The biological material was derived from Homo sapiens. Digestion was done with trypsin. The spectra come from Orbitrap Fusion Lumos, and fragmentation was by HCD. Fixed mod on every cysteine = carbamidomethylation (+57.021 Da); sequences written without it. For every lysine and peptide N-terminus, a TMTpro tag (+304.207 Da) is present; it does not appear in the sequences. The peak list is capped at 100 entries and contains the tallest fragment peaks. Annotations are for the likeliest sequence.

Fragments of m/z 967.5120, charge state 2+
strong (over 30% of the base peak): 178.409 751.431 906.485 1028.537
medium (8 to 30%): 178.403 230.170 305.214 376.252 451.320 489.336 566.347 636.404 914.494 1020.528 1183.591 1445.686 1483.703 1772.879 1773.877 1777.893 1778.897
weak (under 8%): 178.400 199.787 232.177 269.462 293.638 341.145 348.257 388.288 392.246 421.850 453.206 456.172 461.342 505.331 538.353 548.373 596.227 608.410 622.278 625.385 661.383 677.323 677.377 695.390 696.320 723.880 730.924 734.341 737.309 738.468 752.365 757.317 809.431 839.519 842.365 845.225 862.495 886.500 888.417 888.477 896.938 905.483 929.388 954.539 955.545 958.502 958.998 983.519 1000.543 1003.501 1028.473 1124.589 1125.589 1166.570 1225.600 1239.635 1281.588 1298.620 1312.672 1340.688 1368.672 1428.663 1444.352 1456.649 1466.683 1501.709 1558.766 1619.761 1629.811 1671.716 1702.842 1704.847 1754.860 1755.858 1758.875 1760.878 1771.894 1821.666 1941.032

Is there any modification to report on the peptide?
No reportable modification.

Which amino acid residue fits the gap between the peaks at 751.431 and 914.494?
Gap: 163.063 | Match: tyrosine (Y) | Residue mass: 163.063

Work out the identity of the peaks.
451.320: y_1, 566.347: y_2, 695.390: y_3, 809.431: y_4, 906.485: y_5, 1020.528: y_6, 1183.591: y_7, 1298.620: y_8, 1445.686: y_9, 1558.766: y_10, 376.252: b_1, 489.336: b_2, 636.404: b_3, 751.431: b_4, 914.494: b_5, 1028.537: b_6, 1125.589: b_7, 1239.635: b_8, 1368.672: b_9, 1483.703: b_10, 677.377: y_3-18, 888.477: y_5-18, 1003.501: y_6-17, 1166.570: y_7-17, 1281.588: y_8-17, 1428.663: y_9-17, 1466.683: b_10-17, 348.257: a_1, 461.342: a_2, 608.410: a_3, 886.500: a_5, 1000.543: a_6, 1340.688: a_9, 958.502: prec-18^2, 958.998: prec-17^2, 341.145: int PNE, 456.172: int PNED, 305.214: cleaved tag

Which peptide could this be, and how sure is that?
ALFDYNPNEDK 99%

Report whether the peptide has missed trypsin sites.
Zero.

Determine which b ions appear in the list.
b1, b2, b3, b4, b5, b6, b7, b8, b9 and b10.